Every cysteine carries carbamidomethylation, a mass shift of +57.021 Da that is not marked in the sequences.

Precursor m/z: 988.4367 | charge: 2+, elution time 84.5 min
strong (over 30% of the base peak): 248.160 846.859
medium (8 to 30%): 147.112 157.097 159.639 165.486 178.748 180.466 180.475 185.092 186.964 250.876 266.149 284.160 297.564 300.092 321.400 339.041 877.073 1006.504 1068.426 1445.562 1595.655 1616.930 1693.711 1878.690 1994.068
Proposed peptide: SPVPPLEEEDEEFDDTK
Probability: 90%
Modifications: none; Precursor error: +0.3 ppm; Intensity explained: 52%; Cleavages seen: 5 of 16; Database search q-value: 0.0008; Species: Sparus aurata; Observed mass: 1974.859 Da
Annotated peaks: y_1 = 147.11, a_2 = 157.10, b_2 = 185.09, y_2 = 248.16, b_3-H2O = 266.15, b_3 = 284.16, y_14++ = 846.86, y_13 = 1595.66

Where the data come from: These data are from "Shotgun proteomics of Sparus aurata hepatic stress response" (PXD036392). The analysed material came from Sparus aurata. Digestion enzyme: trypsin. Data were collected on Q Exactive.